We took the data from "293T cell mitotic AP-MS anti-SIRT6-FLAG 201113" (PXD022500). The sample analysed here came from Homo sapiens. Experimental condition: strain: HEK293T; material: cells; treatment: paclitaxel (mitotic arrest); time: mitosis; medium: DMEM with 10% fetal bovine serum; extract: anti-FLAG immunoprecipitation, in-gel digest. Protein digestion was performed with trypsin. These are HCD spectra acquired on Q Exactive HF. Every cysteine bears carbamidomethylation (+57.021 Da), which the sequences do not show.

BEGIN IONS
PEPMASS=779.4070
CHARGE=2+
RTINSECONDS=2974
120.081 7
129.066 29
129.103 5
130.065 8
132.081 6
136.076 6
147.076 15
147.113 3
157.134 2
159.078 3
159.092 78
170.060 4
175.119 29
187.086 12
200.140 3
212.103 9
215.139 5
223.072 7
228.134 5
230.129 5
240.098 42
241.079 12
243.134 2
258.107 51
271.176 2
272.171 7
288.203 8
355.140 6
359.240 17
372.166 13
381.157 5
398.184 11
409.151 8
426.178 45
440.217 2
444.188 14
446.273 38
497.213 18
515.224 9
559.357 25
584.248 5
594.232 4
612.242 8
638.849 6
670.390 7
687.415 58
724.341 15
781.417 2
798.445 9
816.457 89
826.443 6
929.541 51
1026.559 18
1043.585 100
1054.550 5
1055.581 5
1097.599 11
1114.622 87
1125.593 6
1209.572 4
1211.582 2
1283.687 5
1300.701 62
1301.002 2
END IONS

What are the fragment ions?
y1 +R = 175.119, y2 +I = 288.203, y3 +A = 359.240, y4 +S = 446.273, y5 +L = 559.357, y6 +Q = 687.415, y7 +E = 816.457, y8 +L = 929.541, y9 +N = 1043.585, y10 +A = 1114.622, y11 +W = 1300.701, b2 +EQ = 258.107, b3 +W = 444.188, b4 +A = 515.224, y2-17 = 271.176, y6-17 = 670.390, y7-18 = 798.445, y9-17 = 1026.559, y10-17 = 1097.599, b2-18 = 240.098, b2-17 = 241.079, b3-18 = 426.178, b4-18 = 497.213, b5-17 = 612.242, b6-18 = 724.341, int SA = 159.078, int NL-28 = 200.140, int LE-28 = 215.139, int NL = 228.134, int LE = 243.134, int WAN = 372.166, imm W = 159.092

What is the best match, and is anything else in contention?
- EQWANLEQLSAIR: almost certain, 99%

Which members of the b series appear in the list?
b2, b3 and b4.

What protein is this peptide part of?
Spectrin beta chain, non-erythrocytic 1 (SPTBN1, Q01082), residues 724 to 736.

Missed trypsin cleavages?
No missed cleavages.

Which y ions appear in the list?
y1, y2, y3, y4, y5, y6, y7, y8, y9, y10 and y11.